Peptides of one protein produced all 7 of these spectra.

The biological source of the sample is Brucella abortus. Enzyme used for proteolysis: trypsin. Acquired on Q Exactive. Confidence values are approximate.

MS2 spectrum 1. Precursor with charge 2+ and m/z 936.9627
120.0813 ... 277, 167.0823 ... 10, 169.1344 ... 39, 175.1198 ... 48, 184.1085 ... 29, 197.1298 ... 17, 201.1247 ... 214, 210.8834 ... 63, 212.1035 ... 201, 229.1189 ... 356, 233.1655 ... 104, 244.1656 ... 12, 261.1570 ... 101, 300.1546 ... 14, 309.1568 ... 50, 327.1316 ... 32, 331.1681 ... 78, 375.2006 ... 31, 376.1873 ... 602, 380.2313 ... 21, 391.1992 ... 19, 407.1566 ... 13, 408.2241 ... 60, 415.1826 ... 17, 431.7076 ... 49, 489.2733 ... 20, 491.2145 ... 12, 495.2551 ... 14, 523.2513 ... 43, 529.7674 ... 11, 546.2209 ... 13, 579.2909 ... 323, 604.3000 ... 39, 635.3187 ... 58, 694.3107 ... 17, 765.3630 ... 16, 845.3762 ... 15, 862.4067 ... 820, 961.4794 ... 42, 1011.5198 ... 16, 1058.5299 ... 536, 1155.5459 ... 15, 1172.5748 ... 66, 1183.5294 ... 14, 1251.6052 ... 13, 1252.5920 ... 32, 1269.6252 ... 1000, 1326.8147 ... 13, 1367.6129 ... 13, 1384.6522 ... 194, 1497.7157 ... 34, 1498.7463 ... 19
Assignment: DIFIDPNPVPADGFAER
Assignment confidence: 99%
Identified fragments: y12 (1269.63) | y8 (862.41) | b3 (376.19) | y10 (1058.53) | b2 (229.12) | y5 (579.29) | imm(F) (120.08) | a2 (201.12) | int PN (212.10) | y13 (1384.65) | y11 (1172.57) | int PNPV (408.22) | y12^2 (635.32) | int PNP (309.16) | y8^2 (431.71) | y1 (175.12) | y9 (961.48) | b5 (604.30) | int PV-CO (169.13) | y12-NH3 (1252.59) | int DPN (327.13) | y3 (375.20) | int PN-CO (184.11) | b4 (489.27) | int PV (197.13) | b9 (1011.52) | y7 (765.36) | y8-NH3 (845.38) | y11-NH3 (1155.55) | y12-H2O (1251.61) | y10^2 (529.77)

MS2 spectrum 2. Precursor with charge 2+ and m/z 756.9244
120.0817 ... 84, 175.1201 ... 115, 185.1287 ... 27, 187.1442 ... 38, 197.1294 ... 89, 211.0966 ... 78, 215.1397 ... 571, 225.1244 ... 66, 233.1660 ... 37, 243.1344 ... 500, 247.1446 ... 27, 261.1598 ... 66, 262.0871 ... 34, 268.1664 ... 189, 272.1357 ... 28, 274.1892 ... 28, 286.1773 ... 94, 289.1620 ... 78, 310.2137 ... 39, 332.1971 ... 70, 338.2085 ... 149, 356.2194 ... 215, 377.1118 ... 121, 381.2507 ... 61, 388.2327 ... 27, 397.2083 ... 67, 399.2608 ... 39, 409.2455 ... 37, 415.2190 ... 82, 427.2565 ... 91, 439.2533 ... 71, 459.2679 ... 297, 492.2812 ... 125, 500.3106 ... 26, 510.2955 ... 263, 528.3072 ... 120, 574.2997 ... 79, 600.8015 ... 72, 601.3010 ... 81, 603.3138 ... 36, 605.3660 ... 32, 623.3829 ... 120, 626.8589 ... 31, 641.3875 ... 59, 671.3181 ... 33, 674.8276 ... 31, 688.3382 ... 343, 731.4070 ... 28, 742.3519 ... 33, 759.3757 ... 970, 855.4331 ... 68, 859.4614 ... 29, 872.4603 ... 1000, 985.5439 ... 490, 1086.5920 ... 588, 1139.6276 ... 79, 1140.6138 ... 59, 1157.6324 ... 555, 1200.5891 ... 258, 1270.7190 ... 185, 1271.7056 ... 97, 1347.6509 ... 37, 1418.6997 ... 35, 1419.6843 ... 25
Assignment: EIIATLLANDAVNR
Assignment confidence: 99%
Identified fragments: y8 (872.46) | y7 (759.38) | y10 (1086.59) | a2 (215.14) | y11 (1157.63) | b2 (243.13) | y9 (985.54) | y6 (688.34) | y4 (459.27) | b5-H2O (510.30) | b3 (356.22) | int IAT-H2O (268.17) | y12 (1270.72) | b3-H2O (338.21) | b6-H2O (623.38) | b5 (528.31) | y1 (175.12) | int IAT (286.18) | b4 (427.26) | y11-H2O (1139.63) | y5 (574.30) | y2 (289.16) | y8-NH3 (855.43) | b2-H2O (225.12) | b6 (641.39) | y11-NH3 (1140.61) | a4 (399.26) | b4-H2O (409.25) | y7-NH3 (742.35) | y6-NH3 (671.32) | y12-H2O^2 (626.86) | y2-NH3 (272.14) | int IA (185.13) | y3 (388.23) | a5 (500.31)
Likely interfering peptide: M(+15.99)NDLVFIAFPDEQKAEEVR (3+), giving b2 (262.09) | y2 (274.19) | b3 (377.11) | y5 (603.31) | y6 (731.41) | y7 (859.46) | y10 (1200.59) | y11 (1347.65) | y12 (1418.70)

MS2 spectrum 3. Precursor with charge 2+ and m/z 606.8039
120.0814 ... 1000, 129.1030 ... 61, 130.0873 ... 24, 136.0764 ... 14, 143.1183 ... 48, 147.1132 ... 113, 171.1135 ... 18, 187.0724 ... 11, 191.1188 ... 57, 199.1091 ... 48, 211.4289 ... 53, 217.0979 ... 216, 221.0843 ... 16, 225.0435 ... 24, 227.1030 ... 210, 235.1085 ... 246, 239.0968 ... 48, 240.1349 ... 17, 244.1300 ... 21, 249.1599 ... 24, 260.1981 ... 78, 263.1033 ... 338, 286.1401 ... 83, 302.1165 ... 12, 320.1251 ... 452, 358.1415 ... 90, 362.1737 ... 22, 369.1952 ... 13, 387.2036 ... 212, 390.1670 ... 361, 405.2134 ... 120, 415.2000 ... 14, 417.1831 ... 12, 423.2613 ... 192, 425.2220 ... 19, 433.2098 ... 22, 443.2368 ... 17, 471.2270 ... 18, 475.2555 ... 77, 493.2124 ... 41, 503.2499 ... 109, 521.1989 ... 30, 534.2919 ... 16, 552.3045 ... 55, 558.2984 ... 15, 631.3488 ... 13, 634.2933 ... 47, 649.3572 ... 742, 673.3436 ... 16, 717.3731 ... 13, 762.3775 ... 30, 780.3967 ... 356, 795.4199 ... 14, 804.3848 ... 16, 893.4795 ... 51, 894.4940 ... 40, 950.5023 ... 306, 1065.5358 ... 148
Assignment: FDGLMPEYLK
Assignment confidence: 99%
Identified fragments: imm(F) (120.08) | y5 (649.36) | b3 (320.13) | int PEY (390.17) | y6 (780.40) | b2 (263.10) | y8 (950.50) | a2 (235.11) | int PE (227.10) | y3 (423.26) | y9 (1065.54) | a4 (405.21) | y1 (147.11) | int PEYL (503.25) | int MPE (358.14) | int DGL (286.14) | y2 (260.20) | y1-H2O (129.10) | y4 (552.30) | y7 (893.48) | int GL-CO (143.12) | int PE-CO (199.11) | y1-NH3 (130.09) | b4 (433.21) | int LMPE (471.23) | int GL (171.11) | y4-H2O (534.29) | imm(Y) (136.08) | b4-H2O (415.20) | y5-H2O (631.35) | b3-H2O (302.12) | int DGLM (417.18)

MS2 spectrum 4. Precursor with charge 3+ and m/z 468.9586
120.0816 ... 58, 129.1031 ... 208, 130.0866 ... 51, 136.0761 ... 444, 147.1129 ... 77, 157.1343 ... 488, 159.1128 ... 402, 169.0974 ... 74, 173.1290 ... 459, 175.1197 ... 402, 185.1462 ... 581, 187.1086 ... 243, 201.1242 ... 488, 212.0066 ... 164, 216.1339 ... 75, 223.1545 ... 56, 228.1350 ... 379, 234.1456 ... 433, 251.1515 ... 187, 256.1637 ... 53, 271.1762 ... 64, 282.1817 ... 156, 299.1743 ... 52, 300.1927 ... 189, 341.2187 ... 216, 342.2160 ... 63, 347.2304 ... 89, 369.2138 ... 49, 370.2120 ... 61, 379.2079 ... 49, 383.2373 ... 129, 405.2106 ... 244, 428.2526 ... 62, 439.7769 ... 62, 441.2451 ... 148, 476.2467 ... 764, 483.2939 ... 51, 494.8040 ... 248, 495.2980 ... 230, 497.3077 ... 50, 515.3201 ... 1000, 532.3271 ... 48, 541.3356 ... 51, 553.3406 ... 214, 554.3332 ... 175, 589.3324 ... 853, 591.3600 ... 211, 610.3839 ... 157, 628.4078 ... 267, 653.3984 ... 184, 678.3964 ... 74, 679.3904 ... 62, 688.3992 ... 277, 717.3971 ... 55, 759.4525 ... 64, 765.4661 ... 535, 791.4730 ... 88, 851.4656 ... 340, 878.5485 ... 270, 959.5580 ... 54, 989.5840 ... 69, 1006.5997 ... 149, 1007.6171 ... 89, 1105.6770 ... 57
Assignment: VSLVQIHLPALSK
Assignment confidence: 99%
Identified fragments: y5 (515.32) | y7 (765.47) | y4-NH3^2 (201.12) | y2 (234.15) | a2 (159.11) | int VQ (228.14) | y8 (878.55) | y6 (628.41) | y9-H2O^2 (494.80) | b2 (187.11) | y9-NH3^2 (495.30) | int LVQ (341.22) | y10^2 (553.34) | y1-H2O (129.10) | b3 (300.19) | int IH (251.15) | y12^2 (653.40) | b3-H2O (282.18) | y9 (1006.60) | y7^2 (383.24) | y3 (347.23) | y1 (147.11) | y2-H2O (216.13) | b2-H2O (169.10) | y9-NH3 (989.58) | b7-H2O (759.45) | y8^2 (439.78) | int SLVQ (428.25) | y10 (1105.68) | int IH-CO (223.15) | y1-NH3 (130.09) | y5-H2O (497.31) | int QIH (379.21) | int PALS (369.21)

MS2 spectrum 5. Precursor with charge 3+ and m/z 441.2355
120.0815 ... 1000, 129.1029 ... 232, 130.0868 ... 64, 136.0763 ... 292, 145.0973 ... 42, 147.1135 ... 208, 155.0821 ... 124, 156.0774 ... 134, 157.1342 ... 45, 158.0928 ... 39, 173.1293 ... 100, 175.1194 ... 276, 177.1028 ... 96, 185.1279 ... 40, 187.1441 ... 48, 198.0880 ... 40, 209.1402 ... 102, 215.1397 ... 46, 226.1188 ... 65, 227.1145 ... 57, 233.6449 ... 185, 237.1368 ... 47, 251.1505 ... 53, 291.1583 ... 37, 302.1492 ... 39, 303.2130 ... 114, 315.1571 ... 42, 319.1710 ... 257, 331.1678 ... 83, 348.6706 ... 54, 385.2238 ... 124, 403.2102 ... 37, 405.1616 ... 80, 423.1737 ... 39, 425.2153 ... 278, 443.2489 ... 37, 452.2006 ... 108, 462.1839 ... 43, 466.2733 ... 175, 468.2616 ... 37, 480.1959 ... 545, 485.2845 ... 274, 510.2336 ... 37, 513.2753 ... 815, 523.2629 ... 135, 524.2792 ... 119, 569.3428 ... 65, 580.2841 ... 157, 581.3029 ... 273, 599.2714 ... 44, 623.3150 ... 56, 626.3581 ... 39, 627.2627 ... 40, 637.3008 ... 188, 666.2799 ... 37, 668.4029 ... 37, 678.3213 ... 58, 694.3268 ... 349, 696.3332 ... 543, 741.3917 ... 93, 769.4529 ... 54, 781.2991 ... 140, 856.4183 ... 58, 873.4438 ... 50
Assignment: RLDGAIDDYKR
Assignment confidence: 99%
Identified fragments: b5 (513.28) | y5 (696.33) | imm(Y) (136.08) | b4-NH3 (425.22) | y1 (175.12) | a5 (485.28) | y4 (581.30) | y3^2 (233.64) | y3 (466.27) | b3 (385.22) | y2 (303.21) | b7 (741.39) | y5-H2O (678.32) | b8 (856.42) | y5^2 (348.67) | b6 (626.36) | y1-NH3 (158.09) | y4^2 (291.16) | b9^2 (510.23)
Likely interfering peptide: HGGGGGGFGGGGFGSR (3+), giving y3 (319.17) | b6 (423.17) | b7 (480.20) | y5 (523.26) | y6 (580.28) | b8 (627.26) | y8 (694.33)

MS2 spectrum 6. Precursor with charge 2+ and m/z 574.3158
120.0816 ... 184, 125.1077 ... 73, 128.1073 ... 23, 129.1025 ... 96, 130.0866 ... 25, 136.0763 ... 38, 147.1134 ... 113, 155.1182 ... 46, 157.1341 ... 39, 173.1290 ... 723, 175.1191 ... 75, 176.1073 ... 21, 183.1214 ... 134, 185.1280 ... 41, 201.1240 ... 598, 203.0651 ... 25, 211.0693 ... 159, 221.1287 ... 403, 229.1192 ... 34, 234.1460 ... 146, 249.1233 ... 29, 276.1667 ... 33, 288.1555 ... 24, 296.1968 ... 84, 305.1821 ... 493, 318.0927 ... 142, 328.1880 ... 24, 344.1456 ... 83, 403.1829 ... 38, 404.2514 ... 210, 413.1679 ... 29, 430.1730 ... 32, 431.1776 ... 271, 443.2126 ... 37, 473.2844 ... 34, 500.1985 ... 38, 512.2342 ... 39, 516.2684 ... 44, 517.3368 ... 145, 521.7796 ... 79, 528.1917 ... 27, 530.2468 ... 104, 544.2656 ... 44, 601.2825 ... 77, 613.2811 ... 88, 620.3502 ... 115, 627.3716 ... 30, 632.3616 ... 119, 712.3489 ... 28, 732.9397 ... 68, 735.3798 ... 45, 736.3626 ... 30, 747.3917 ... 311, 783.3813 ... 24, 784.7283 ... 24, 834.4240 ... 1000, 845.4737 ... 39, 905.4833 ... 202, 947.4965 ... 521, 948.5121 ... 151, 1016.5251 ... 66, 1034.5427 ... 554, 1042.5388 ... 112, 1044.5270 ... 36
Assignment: LSLSDDLVASK
Assignment confidence: 99%
Identified fragments: y8 (834.42) | a2 (173.13) | b2 (201.12) | y10 (1034.54) | y3 (305.18) | y7 (747.39) | int LSDD (431.18) | y4 (404.25) | y2 (234.15) | y5 (517.34) | int SDD (318.09) | y6 (632.36) | y1 (147.11) | y1-H2O (129.10) | b6-H2O (613.28) | b3-H2O (296.20) | int DDL (344.15) | y10-H2O (1016.53) | b5 (516.27) | int SLSD (403.18) | int DDLV (443.21) | int DL (229.12) | y1-NH3 (130.09) | int SD (203.07) | y3-NH3 (288.16) | int DLV (328.19)

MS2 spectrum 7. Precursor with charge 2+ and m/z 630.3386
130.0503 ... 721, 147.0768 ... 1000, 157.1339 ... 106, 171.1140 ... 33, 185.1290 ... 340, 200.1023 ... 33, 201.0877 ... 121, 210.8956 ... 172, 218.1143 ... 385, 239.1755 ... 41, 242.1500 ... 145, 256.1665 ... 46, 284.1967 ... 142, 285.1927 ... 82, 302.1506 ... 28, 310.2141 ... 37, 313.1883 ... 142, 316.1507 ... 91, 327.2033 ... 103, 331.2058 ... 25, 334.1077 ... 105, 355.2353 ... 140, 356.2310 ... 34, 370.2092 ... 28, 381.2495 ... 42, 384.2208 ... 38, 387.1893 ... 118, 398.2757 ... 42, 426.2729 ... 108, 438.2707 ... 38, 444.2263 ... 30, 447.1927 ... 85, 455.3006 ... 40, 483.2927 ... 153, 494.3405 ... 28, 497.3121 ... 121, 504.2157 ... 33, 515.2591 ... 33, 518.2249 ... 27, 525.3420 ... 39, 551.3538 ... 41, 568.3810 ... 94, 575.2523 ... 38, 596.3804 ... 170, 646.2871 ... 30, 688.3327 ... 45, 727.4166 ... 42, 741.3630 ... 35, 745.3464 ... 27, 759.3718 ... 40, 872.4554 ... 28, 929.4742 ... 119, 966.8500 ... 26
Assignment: LAVAAGLMSDLAQ
Assignment confidence: 99%
Identified fragments: y1 (147.08) | y1-NH3 (130.05) | y2 (218.11) | b2 (185.13) | b7 (596.38) | b6 (483.29) | int AVA (242.15) | b3 (284.20) | y3-H2O (313.19) | b4 (355.24) | y2-NH3 (201.09) | b10 (929.47) | int SDLA (387.19) | b5 (426.27) | a2 (157.13) | int MSD (334.11) | a7 (568.38) | int SDL (316.15) | int LMSD (447.19) | a5 (398.28) | b8 (727.42) | y7-H2O (759.37) | a6 (455.30) | int AV (171.11) | y2-H2O (200.10) | y6-H2O (646.29)

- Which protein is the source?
  Uncharacterized protein (BruAb1_1798, Q57B70).